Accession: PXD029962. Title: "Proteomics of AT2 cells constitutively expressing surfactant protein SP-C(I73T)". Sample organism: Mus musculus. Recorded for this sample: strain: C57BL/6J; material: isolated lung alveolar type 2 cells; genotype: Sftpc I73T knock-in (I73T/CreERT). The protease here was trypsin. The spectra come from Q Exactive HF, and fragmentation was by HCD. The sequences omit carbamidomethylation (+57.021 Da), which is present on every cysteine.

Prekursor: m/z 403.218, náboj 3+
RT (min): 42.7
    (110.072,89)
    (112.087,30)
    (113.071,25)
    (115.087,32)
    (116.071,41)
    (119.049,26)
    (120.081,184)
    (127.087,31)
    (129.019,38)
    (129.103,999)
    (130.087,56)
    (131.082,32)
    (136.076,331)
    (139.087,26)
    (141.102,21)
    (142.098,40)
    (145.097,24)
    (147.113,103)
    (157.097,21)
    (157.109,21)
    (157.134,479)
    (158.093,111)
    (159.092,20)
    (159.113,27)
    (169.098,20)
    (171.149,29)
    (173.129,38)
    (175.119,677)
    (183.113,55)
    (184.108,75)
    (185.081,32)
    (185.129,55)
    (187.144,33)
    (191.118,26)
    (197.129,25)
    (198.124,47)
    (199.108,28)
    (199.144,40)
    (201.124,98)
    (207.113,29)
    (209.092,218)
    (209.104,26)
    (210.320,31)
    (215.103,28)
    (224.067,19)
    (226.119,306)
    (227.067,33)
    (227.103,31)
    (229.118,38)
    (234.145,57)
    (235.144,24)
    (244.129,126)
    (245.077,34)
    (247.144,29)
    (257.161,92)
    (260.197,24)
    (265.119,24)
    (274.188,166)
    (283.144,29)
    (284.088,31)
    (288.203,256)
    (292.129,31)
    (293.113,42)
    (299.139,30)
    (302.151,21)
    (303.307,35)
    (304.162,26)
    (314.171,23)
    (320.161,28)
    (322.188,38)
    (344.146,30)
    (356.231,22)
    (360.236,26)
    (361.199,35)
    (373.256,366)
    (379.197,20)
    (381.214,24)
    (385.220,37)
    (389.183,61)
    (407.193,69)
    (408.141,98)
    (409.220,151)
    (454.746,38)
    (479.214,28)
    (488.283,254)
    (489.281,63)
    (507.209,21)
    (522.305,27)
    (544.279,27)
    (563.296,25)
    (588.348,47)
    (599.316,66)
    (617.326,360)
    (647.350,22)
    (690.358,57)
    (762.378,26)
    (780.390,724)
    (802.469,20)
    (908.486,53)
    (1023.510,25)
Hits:
1. ALDKYEDVVR [confident]
Formula: C53H86N14O18
Calculated monoisotopic mass: 1206.6245 Da
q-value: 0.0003
From protein: Periplakin (Ppl, Q9R269)
Residues: 368-377
Protein's organism: Mus musculus
Measured neutral mass: 1206.632 Da
Order not fixed by the main ion series: A1-L2
Matched peaks: Imm-R-NH3 112.087 | Imm-Y 136.076 | y1-H2O 157.109 | a2 157.134 | y1-NH3 158.093 | internal-VV-CO 171.149 | y1 175.119 | b2 185.129 | internal-VV 199.144 | internal-LD-CO 201.124 | internal-DV 215.103 | internal-ED-H2O 227.067 | internal-LD 229.118 | internal-DK 244.129 | internal-ED 245.077 | y2-NH3 257.161 | internal-YE-CO 265.119 | y2 274.188 | internal-YE 293.113 | internal-DVV 314.171 | internal-EDV 344.146 | y3-NH3 356.231 | y3 373.256 | internal-DKY 407.193 | internal-YED 408.141 | y7 2+ 454.746 | y4 488.283 | internal-YEDV 507.209 | y5-H2O 599.316 | y5 617.326 | y6-H2O 762.378 | y6 780.390 | y7 908.486 | y8 1023.510